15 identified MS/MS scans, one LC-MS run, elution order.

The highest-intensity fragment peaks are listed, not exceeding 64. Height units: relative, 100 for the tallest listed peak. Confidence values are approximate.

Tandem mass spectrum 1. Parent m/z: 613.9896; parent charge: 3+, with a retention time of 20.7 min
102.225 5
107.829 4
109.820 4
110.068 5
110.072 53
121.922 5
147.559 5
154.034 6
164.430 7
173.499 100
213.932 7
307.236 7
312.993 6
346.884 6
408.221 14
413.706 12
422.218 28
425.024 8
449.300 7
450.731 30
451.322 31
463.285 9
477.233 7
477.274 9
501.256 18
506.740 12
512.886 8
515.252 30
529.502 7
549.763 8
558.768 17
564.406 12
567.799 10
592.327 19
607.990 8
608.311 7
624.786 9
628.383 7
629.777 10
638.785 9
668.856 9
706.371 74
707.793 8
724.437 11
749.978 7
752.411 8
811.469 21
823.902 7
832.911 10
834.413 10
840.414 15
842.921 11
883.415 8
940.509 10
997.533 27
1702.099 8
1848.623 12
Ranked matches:
* [+304.2071]-GTENHGESC[+57.0215]LK[+304.2071], very strong, 99%
Bond coverage: 9 of 10 | Residues the ladder does not order: G1-T2
Peak annotations:
| m/z | ion |
|---|---|
| 706.371 | b4+ |
| 110.072 | immonium H |
| 451.322 | y1+ |
| 450.731 | b6++ |
| 515.252 | b7++ |
| 422.218 | b5++ |
| 997.533 | y6+ |
| 811.469 | y4+ |
| 592.327 | b3+ |
| 558.768 | b8++ |
| 506.740 | b7-NH3++ |
| 413.706 | b5-NH3++ |
| 564.406 | y2+ |
| 724.437 | y3+ |
| 629.777 | b9-H2O++ |
| 940.509 | y5+ |
| 567.799 | y7++ |
| 638.785 | b9++ |
| 463.285 | b2+ |
| 549.763 | b8-H2O++ |
| 607.990 | precursor-H2O+++ |
| 608.311 | precursor-NH3+++ |

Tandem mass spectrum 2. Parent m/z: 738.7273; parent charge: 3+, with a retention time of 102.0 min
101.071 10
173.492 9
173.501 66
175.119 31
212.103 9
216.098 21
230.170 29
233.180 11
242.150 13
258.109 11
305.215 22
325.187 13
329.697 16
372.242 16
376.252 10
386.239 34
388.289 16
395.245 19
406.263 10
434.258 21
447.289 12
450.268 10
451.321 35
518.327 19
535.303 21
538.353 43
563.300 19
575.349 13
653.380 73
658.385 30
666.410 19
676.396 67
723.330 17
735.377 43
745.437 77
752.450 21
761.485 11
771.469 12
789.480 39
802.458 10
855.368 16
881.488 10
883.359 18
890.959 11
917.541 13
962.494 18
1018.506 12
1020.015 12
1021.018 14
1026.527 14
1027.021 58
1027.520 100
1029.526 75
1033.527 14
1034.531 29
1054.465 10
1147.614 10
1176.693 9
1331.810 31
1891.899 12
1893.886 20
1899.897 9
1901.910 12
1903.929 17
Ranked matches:
* [+304.2071]-EEC[+57.0215]C[+57.0215]PGK[+304.2071]PLNVFR, very strong, 99%
Bond coverage: 7 of 12 | Residues the ladder does not order: P5-K7, P8-L9, N10-F12
Peak annotations:
| m/z | ion |
|---|---|
| 745.437 | y6+ |
| 735.377 | b7++ |
| 1331.810 | y9+ |
| 175.119 | y1+ |
| 305.215 | cleaved tag |
| 535.303 | y4+ |
| 434.258 | b1+ |
| 666.410 | y9++ |
| 563.300 | b2+ |
| 883.359 | b4+ |
| 723.330 | b3+ |
| 855.368 | a4+ |
| 325.187 | internal PLN |
| 890.959 | y12++ |
| 406.263 | a1+ |

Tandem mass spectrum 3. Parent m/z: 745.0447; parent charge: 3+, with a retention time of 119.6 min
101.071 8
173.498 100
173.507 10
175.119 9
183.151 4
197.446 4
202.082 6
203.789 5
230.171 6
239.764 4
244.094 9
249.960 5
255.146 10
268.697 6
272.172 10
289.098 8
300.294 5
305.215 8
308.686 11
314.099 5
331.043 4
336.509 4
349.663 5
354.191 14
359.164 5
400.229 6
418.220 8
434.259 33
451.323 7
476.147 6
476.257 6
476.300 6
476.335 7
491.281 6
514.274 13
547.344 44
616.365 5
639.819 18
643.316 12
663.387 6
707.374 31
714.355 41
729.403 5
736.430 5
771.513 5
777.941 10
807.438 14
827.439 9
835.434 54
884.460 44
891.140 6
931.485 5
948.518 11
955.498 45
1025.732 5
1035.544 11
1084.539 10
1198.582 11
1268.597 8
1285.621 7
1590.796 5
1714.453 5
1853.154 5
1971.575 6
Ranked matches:
* [+304.2071]-EIC[+57.0215]QLSNEAGIAENQPR, very strong, 99%
Bond coverage: 16 of 16 | Residues the ladder does not order: none
Peak annotations:
| m/z | ion |
|---|---|
| 835.434 | b4+ |
| 955.498 | y9+ |
| 547.344 | b2+ |
| 884.460 | y8+ |
| 714.355 | y6+ |
| 434.259 | b1+ |
| 707.374 | b3+ |
| 807.438 | a4+ |
| 514.274 | y4+ |
| 643.316 | y5+ |
| 1198.582 | y11+ |
| 948.518 | b5+ |
| 1035.544 | b6+ |
| 255.146 | y2-NH3+ |
| 272.172 | y2+ |
| 1084.539 | y10+ |
| 244.094 | internal NE |
| 827.439 | y7+ |
| 175.119 | y1+ |
| 305.215 | cleaved tag |
| 1268.597 | y12-NH3+ |
| 101.071 | immonium Q |
| 289.098 | internal C[+57.0215]Q |
| 1285.621 | y12+ |
| 202.082 | internal SN |
| 400.229 | y3+ |
| 931.485 | b5-NH3+ |

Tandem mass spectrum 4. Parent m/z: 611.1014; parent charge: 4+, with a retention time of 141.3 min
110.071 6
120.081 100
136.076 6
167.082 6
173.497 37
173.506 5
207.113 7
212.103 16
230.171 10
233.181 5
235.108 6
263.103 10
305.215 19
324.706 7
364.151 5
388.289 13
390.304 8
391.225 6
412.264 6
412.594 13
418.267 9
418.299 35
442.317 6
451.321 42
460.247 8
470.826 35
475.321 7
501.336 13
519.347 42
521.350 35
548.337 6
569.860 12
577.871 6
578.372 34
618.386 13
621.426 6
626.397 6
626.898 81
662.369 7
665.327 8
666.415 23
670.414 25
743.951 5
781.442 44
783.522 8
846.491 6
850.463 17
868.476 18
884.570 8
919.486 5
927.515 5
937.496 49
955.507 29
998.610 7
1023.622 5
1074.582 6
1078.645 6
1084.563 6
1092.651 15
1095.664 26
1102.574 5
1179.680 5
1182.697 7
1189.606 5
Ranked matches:
* [+304.2071]-LTFDSSFSPNTGK[+304.2071]K[+304.2071], very strong, 99%
Bond coverage: 13 of 13 | Residues the ladder does not order: none
Peak annotations:
| m/z | ion |
|---|---|
| 120.081 | immonium F |
| 626.898 | y6++ |
| 937.496 | b6-H2O+ |
| 781.442 | b4+ |
| 519.347 | b2+ |
| 451.321 | y1+ |
| 418.299 | b1+ |
| 470.826 | y3++ |
| 521.350 | y4++ |
| 578.372 | y5++ |
| 955.507 | b6+ |
| 670.414 | y7++ |
| 666.415 | b3+ |
| 305.215 | cleaved tag |
| 868.476 | b5+ |
| 850.463 | b5-H2O+ |
| 212.103 | internal PN |
| 501.336 | b2-H2O+ |
| 618.386 | y6-NH3++ |
| 569.860 | y5-NH3++ |
| 263.103 | internal FD |
| 418.267 | y6+++ |
| 390.304 | a1+ |
| 207.113 | internal SF-CO |
| 235.108 | internal SF |
| 1084.563 | b7-H2O+ |
| 1074.582 | a7+ |
| 442.317 | y2++ |
| 364.151 | internal TFD |
| 927.515 | a6+ |
| 743.951 | y8++ |
| 1102.574 | b7+ |
| 1189.606 | b8+ |

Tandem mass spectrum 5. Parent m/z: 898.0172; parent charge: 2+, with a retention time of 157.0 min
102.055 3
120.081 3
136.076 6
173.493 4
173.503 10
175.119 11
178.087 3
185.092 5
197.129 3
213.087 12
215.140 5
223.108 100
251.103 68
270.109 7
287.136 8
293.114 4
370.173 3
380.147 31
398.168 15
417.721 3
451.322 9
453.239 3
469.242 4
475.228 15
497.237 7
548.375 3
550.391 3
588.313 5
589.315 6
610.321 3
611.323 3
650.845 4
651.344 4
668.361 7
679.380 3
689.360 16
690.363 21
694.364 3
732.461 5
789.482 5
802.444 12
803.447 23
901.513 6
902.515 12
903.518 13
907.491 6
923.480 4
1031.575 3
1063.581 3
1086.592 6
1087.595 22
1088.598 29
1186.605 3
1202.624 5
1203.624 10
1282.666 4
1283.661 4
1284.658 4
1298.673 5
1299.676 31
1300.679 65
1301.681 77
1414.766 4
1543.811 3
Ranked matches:
* [+304.2071]-C[+57.0215]LTIDVGPPSK[+304.2071], strong, 90%
Bond coverage: 5 of 10 | Residues the ladder does not order: C1-T3, I4-D5, P8-S10
Peak annotations:
| m/z | ion |
|---|---|
| 451.322 | y1+ |
| 907.491 | b5+ |
| 789.482 | y5+ |
| 732.461 | y4+ |
| 1063.581 | b7+ |
| 679.380 | b3+ |

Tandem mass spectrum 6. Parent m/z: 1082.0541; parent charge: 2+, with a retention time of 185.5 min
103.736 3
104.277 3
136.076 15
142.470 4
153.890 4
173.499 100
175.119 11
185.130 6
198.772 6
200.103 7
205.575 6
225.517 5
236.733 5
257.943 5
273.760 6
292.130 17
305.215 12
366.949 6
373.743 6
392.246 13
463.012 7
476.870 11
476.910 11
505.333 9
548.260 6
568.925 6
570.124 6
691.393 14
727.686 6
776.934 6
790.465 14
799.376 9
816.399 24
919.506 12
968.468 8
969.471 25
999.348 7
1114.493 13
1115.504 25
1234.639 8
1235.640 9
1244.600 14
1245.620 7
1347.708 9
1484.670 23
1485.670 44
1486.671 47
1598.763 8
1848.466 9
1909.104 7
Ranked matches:
* [+304.2071]-SLGEVEWELPGSGSQQR, very strong, 99%
Bond coverage: 8 of 16 | Residues the ladder does not order: G3-E4, W7-E8, P10-Q16
Peak annotations:
| m/z | ion |
|---|---|
| 816.399 | y8+ |
| 790.465 | b5+ |
| 1244.600 | y11+ |
| 691.393 | b4+ |
| 392.246 | b1+ |
| 919.506 | b6+ |
| 305.215 | cleaved tag |
| 175.119 | y1+ |
| 1235.640 | b8+ 13C |
| 799.376 | y8-NH3+ |
| 1347.708 | b9+ |
| 505.333 | b2+ |
| 1234.639 | b8+ |

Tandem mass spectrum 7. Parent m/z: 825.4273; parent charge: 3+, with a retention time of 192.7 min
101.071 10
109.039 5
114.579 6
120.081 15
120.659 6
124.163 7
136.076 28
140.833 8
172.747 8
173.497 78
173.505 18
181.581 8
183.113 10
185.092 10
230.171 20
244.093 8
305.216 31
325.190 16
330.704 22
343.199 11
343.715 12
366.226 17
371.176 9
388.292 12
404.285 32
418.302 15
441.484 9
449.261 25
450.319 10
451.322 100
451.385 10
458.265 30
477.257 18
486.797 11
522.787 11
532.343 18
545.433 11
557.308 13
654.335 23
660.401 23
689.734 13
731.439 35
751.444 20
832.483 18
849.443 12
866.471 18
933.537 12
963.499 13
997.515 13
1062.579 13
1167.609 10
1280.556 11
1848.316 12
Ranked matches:
* [+304.2071]-VQQATTENMGLMDNWK[+304.2071], very strong, 99%
Bond coverage: 12 of 15 | Residues the ladder does not order: N8-M9, G10-L11, N14-W15
Peak annotations:
| m/z | ion |
|---|---|
| 451.322 | y1+ |
| 731.439 | b4+ |
| 404.285 | b1+ |
| 305.216 | cleaved tag |
| 660.401 | b3+ |
| 751.444 | y3+ |
| 832.483 | b5+ |
| 532.343 | b2+ |
| 866.471 | y4+ |
| 1062.579 | b7+ |
| 997.515 | y5+ |
| 933.537 | b6+ |
| 849.443 | y4-NH3+ |
| 1167.609 | y7+ |
| 101.071 | immonium Q |

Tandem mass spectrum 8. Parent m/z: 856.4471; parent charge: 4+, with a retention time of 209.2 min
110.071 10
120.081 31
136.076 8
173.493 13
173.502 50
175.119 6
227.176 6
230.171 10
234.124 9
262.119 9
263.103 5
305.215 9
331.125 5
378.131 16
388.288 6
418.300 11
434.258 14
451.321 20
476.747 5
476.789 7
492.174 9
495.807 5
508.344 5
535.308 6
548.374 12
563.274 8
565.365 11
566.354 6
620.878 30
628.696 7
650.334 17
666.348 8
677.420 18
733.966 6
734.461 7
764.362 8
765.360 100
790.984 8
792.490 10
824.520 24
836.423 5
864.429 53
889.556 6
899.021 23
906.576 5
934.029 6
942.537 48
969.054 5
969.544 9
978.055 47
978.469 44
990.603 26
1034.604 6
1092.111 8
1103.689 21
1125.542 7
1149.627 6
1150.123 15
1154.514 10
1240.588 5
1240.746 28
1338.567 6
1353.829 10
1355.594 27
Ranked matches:
* [+304.2071]-ETDDVNFDDIASSENLLHLTANRPK[+304.2071], very strong, 99%
Bond coverage: 21 of 24 | Residues the ladder does not order: S13-E14, A21-R23
Peak annotations:
| m/z | ion |
|---|---|
| 765.360 | b4+ |
| 864.429 | b5+ |
| 942.537 | y14++ |
| 978.055 | y15++ |
| 978.469 | b6+ |
| 120.081 | immonium F |
| 620.878 | y8++ |
| 1240.746 | y8+ |
| 1355.594 | b9+ |
| 990.603 | y6+ |
| 899.021 | y13++ |
| 1103.689 | y7+ |
| 451.321 | y1+ |
| 677.420 | y9++ |
| 650.334 | b3+ |
| 378.131 | internal FDD |
| 1150.123 | y18++ 13C |
| 434.258 | b1+ |
| 548.374 | y2+ |
| 110.071 | immonium H |
| 1353.829 | y9+ |
| 969.544 | y15-NH3++ |
| 234.124 | internal NF-CO |
| 262.119 | internal NF |
| 305.215 | cleaved tag |
| 492.174 | internal NFDD |
| 790.984 | y11++ |
| 1092.111 | y17++ |
| 628.696 | y14+++ |
| 1125.542 | b7+ |
| 734.461 | y10++ 13C |
| 889.556 | y5+ |
| 1149.627 | y18++ |
| 1034.604 | y16++ |
| 733.966 | y10++ |
| 535.308 | b2+ |
| 227.176 | internal LL |
| 934.029 | y14-NH3++ |
| 1338.567 | b9-NH3+ |
| 495.807 | y6++ |
| 263.103 | internal FD |
| 331.125 | internal SEN |
| 969.054 | y15-H2O++ |

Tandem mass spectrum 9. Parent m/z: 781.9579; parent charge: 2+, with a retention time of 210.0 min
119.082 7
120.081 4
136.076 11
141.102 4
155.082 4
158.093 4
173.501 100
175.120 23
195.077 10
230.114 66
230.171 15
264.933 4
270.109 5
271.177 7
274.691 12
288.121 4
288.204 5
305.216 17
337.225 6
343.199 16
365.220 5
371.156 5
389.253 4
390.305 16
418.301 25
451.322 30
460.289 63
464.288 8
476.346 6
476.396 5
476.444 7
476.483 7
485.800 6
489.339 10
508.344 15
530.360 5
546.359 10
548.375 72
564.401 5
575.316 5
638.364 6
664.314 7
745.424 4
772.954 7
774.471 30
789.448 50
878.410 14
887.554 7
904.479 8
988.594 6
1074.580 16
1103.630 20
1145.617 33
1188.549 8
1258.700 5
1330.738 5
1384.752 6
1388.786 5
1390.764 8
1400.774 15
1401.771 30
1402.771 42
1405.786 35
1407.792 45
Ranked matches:
* [+304.2071]-LAGLDITDATLR, very strong, 99%
Bond coverage: 11 of 11 | Residues the ladder does not order: none
Peak annotations:
| m/z | ion |
|---|---|
| 460.289 | y4+ |
| 789.448 | y7+ |
| 1145.617 | y11+ |
| 774.471 | b5+ |
| 418.301 | b1+ |
| 175.120 | y1+ |
| 1103.630 | b8+ |
| 305.216 | cleaved tag |
| 1074.580 | y10+ |
| 390.305 | a1+ |
| 489.339 | b2+ |
| 546.359 | b3+ |
| 904.479 | y8+ |
| 271.177 | y2-NH3+ |
| 772.954 | precursor-H2O++ |
| 887.554 | b6+ |
| 988.594 | b7+ |
| 270.109 | internal TDA-H2O |
| 575.316 | y5+ |
| 288.204 | y2+ |
| 288.121 | internal TDA |
| 389.253 | y3+ |
| 158.093 | y1-NH3+ |

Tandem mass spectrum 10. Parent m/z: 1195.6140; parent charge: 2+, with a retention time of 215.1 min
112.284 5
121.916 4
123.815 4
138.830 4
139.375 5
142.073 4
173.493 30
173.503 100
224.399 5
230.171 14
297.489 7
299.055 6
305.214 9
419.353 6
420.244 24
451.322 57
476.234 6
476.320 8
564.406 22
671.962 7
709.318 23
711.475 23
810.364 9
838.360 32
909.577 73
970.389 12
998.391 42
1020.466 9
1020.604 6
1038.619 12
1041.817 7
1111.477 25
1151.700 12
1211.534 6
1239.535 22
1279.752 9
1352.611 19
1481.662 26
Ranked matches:
* [+304.2071]-DC[+57.0215]EEC[+57.0215]IQLEPTFIK[+304.2071], very strong, 99%
Bond coverage: 11 of 13 | Residues the ladder does not order: C2-E3, P10-T11
Peak annotations:
| m/z | ion |
|---|---|
| 909.577 | y5+ |
| 451.322 | y1+ |
| 998.391 | b5+ |
| 838.360 | b4+ |
| 1481.662 | b9+ |
| 1111.477 | b6+ |
| 420.244 | b1+ |
| 711.475 | y3+ |
| 709.318 | b3+ |
| 564.406 | y2+ |
| 1239.535 | b7+ |
| 1352.611 | b8+ |
| 1038.619 | y6+ |
| 1151.700 | y7+ |
| 810.364 | a4+ |
| 1279.752 | y8+ |
| 305.214 | cleaved tag |
| 1211.534 | a7+ |
| 1020.604 | y6-H2O+ |

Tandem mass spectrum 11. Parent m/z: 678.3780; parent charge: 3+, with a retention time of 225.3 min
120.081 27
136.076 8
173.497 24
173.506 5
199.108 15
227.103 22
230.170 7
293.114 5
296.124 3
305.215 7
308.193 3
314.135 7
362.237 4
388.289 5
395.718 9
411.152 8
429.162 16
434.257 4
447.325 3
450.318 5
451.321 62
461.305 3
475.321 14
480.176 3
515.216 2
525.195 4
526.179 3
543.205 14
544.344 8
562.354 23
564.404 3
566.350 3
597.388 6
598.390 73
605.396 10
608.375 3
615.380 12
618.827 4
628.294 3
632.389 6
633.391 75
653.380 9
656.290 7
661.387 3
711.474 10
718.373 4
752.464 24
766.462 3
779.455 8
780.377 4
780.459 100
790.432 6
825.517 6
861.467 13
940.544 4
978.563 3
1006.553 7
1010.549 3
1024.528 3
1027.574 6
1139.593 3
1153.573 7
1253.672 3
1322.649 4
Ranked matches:
* [+304.2071]-GISAFPESDNLFK[+304.2071], very strong, 99%
Bond coverage: 11 of 12 | Residues the ladder does not order: P6-E7
Peak annotations:
| m/z | ion |
|---|---|
| 780.459 | b5+ |
| 633.391 | b4+ |
| 598.390 | y2+ |
| 451.321 | y1+ |
| 120.081 | immonium F |
| 752.464 | a5+ |
| 562.354 | b3+ |
| 227.103 | internal PE |
| 429.162 | internal PESD |
| 199.108 | internal PE-CO |
| 475.321 | b2+ |
| 543.205 | internal PESDN |
| 615.380 | b4-H2O+ |
| 605.396 | a4+ |
| 711.474 | y3+ |
| 544.344 | b3-H2O+ |
| 1006.553 | b7+ |
| 314.135 | internal PES |
| 305.215 | cleaved tag |
| 656.290 | internal PESDNL |
| 825.517 | y4+ |
| 1027.574 | y6+ |
| 362.237 | b1+ |
| 618.827 | y8-NH3++ |
| 940.544 | y5+ |
| 1322.649 | b10+ |
| 1010.549 | y6-NH3+ |
| 447.325 | a2+ |
| 978.563 | a7+ |
| 1139.593 | y7-NH3+ |
| 296.124 | internal PES-H2O |
| 1253.672 | y8+ |

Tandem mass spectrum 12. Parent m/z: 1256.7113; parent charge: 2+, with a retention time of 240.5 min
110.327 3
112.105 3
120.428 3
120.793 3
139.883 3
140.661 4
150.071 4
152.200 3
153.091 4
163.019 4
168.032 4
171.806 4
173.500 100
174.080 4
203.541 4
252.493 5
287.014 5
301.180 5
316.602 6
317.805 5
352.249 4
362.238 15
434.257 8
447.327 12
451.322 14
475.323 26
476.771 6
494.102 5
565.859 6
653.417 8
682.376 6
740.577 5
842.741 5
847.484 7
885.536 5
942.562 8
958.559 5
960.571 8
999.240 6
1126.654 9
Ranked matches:
* [+304.2071]-GIPSTSIPSLEPAASFTTK[+304.2071], strong, 90%
Bond coverage: 8 of 18 | Residues the ladder does not order: P3-S6, P8-E11, P12-A13, A14-F16
Peak annotations:
| m/z | ion |
|---|---|
| 475.323 | b2+ |
| 362.238 | b1+ |
| 451.322 | y1+ |
| 447.327 | a2+ |
| 1126.654 | y8+ |
| 960.571 | b7+ |
| 653.417 | y3+ |
| 942.562 | b7-H2O+ |
| 847.484 | b6+ |
| 958.559 | y6+ |

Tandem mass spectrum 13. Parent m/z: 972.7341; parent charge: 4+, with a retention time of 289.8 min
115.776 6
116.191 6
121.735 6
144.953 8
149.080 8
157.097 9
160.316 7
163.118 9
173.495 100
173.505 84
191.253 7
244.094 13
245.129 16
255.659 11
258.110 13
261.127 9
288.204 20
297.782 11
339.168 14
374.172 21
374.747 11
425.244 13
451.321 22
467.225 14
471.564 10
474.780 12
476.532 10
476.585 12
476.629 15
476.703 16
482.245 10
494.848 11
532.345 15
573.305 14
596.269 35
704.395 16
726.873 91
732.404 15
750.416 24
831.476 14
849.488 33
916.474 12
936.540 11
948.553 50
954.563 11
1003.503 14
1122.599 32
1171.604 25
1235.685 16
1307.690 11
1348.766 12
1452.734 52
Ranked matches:
* [+304.2071]-QVMSVVQDEESGLPFEAGVEPPSPASPDSVTELR, strong, 90%
Bond coverage: 10 of 33 | Residues the ladder does not order: Q1-V2, M3-S4, Q7-E20, P21-S23, P24-A25, P27-D28, S29-E32, L33-R34
Peak annotations:
| m/z | ion |
|---|---|
| 726.873 | y14++ |
| 1452.734 | y14+ |
| 948.553 | b6+ |
| 849.488 | b5+ |
| 1171.604 | y11+ |
| 750.416 | b4+ |
| 374.172 | internal PFE |
| 288.204 | y2+ |
| 704.395 | y6+ |
| 732.404 | b4-H2O+ |
| 532.345 | b2+ |
| 831.476 | b5-H2O+ |
| 1003.503 | y9+ |
| 258.110 | internal EAG |
| 916.474 | y8+ |

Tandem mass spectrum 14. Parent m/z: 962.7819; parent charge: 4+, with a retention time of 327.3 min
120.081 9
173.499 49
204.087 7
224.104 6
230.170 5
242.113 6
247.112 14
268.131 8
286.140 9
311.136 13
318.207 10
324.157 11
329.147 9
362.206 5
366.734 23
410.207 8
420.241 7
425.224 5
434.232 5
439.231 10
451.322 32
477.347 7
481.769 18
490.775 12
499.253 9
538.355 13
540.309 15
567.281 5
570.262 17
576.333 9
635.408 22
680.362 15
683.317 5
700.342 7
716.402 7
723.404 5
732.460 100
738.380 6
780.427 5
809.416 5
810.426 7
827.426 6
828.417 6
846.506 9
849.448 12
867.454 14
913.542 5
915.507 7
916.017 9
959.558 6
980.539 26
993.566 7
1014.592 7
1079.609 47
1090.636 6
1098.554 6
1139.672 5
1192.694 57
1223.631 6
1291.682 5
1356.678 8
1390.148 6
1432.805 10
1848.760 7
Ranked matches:
* [+304.2071]-DVGFGSLVLPSGSVAGSLAPSTLPAGNVFNPPSK[+304.2071], strong, 90%
Bond coverage: 16 of 33 | Residues the ladder does not order: V2-G3, P10-A19, P20-L23, P24-V28
Peak annotations:
| m/z | ion |
|---|---|
| 732.460 | y4+ |
| 1192.694 | b9+ |
| 1079.609 | b8+ |
| 451.322 | y1+ |
| 980.539 | b7+ |
| 366.734 | y4++ |
| 635.408 | y3+ |
| 867.454 | b6+ |
| 538.355 | y2+ |
| 849.448 | b6-H2O+ |
| 439.231 | internal PAGNV |
| 318.207 | y3++ |
| 286.140 | internal PST |
| 576.333 | b3+ |
| 120.081 | immonium F |
| 916.017 | y15++ 13C |
| 329.147 | internal PSGS |
| 846.506 | y5+ |
| 499.253 | internal PSGSVA |
| 268.131 | internal PST-H2O |
| 716.402 | y11++ |
| 915.507 | y15++ |
| 420.241 | b1+ |
| 993.566 | y6+ |
| 242.113 | internal PSG |
| 224.104 | internal PSG-H2O |
| 723.404 | b4+ |
| 780.427 | b5+ |

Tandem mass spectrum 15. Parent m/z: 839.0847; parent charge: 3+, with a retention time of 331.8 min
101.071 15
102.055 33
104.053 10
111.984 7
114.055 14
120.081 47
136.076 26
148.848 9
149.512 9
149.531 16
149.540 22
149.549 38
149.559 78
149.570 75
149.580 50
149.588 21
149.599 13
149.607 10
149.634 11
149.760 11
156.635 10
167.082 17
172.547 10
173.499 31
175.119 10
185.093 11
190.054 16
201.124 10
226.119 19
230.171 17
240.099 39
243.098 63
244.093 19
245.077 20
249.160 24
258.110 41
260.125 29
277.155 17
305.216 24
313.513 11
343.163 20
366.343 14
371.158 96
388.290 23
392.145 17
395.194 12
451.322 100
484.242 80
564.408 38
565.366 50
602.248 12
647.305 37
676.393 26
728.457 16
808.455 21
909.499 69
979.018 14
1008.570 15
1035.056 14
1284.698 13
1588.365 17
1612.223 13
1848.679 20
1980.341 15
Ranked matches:
* [+42.0106]-AEQLYLENIDEFVTDQNK[+304.2071], strong, 90%
Bond coverage: 10 of 17 | Residues the ladder does not order: L6-F12, D15-Q16
Peak annotations:
| m/z | ion |
|---|---|
| 451.322 | y1+ |
| 371.158 | b3+ |
| 484.242 | b4+ |
| 909.499 | y5+ |
| 243.098 | b2+ |
| 565.366 | y2+ |
| 120.081 | immonium F |
| 647.305 | b5+ |
| 102.055 | immonium E |
| 136.076 | immonium Y |
| 676.393 | y3-NH3+ |
| 305.216 | cleaved tag |
| 808.455 | y4+ |
| 343.163 | a3+ |
| 392.145 | internal DEF |
| 101.071 | immonium Q |
| 1008.570 | y6+ |
| 114.055 | b1+ |

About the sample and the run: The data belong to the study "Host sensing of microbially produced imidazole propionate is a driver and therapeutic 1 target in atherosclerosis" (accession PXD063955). Organism of origin: Mus musculus. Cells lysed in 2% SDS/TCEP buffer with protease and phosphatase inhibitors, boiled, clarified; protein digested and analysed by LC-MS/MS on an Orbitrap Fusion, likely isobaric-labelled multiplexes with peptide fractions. For digestion, trypsin was used. Spectra were recorded on Orbitrap Fusion using HCD fragmentation.